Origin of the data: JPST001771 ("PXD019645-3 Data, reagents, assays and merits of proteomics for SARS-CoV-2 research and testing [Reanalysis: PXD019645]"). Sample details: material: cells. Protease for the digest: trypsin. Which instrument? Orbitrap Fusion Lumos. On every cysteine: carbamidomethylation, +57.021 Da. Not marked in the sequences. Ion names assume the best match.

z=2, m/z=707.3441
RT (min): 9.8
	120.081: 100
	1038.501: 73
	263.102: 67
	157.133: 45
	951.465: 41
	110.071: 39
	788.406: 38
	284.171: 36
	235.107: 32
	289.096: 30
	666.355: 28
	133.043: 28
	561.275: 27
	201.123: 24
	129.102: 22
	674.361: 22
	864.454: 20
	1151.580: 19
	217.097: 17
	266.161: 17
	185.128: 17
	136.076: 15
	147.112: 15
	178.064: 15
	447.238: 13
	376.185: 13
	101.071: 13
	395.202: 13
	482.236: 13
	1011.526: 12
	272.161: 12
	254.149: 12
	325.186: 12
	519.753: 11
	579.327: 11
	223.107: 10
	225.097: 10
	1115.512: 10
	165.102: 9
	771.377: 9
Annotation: 147.112 y1 +K, 284.171 y2 +H, 447.238 y3 +Y, 561.275 y4 +N, 674.361 y5 +L, 788.406 y6 +N, 951.465 y7 +Y, 1038.501 y8 +S, 519.753 y8²⁺, 1151.580 y9 +L, 263.102 b2 +FD, 376.185 b3 +L, 129.102 y1-H2O, 266.161 y2-H2O, 771.377 y6-NH3, 235.107 a2, 201.123 int. LS, 110.071 Imm-H, 120.081 Imm-F, 136.076 Imm-Y
Hits:
#1 FDLSYNLNYHK [confident, 99%]
Formula: C66H92N16O19 | Calculated monoisotopic mass: 1412.6725 Da | Backbone bonds with an ion: 9 of 10 | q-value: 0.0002 | Observed mass: 1412.674 Da | Residues the ladder does not order: F1-D2